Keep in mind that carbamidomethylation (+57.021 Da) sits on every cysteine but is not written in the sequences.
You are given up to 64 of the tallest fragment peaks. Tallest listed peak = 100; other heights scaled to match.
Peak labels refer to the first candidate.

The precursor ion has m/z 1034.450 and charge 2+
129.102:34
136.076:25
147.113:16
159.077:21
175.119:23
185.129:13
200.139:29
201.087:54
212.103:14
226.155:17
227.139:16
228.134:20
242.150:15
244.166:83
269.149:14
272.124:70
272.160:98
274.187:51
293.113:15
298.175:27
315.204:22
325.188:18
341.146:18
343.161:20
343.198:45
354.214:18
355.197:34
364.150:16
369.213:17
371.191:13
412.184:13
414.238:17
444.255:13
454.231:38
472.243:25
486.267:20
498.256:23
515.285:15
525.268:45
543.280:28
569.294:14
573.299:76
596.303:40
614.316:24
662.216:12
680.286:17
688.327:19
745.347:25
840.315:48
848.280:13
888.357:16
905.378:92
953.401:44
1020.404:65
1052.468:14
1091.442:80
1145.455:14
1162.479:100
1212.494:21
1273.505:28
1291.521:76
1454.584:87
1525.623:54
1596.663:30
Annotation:
147.113 → y1
244.166 → y2
486.267 → y4
573.299 → y5
688.327 → y6
745.347 → y7
905.378 → y8
1020.404 → y9
1091.442 → y10
1162.479 → y11
1291.521 → y12
1454.584 → y13
1525.623 → y14
1596.663 → y15
159.077 → b2
272.160 → b3
343.198 → b4
472.243 → b5
543.280 → b6
614.316 → b7
129.102 → y1-H2O
226.155 → y2-H2O
227.139 → y2-NH3
354.214 → y3-H2O
355.197 → y3-NH3
888.357 → y8-NH3
1145.455 → y11-NH3
1273.505 → y12-H2O
325.188 → b4-H2O
454.231 → b5-H2O
525.268 → b6-H2O
596.303 → b7-H2O
315.204 → a4
515.285 → a6
185.129 → int LA
201.087 → int AE
242.150 → int GLA
272.124 → int AEA
293.113 → int YE
343.161 → int AEAA
364.150 → int AYE
371.191 → int GLAE
136.076 → Imm-Y
Best match: TGLAEAAYEAADCGDSNQPK - very strong, 99%
Formula: C84H130N24O35S
Calculated monoisotopic mass: 2066.8851 Da
Matched intensity: 78%
Bond coverage: 17 of 19
Precursor neutral mass: 2066.885 Da

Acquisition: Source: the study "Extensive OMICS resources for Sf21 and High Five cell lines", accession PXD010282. The study's record names Spodoptera frugiperda and Trichoplusia ni. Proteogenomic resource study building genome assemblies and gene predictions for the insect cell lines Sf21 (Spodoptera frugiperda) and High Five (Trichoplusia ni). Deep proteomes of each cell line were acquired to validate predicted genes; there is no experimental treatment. Cleavage enzyme: trypsin. Note that fragments of known charge are reported as if singly charged.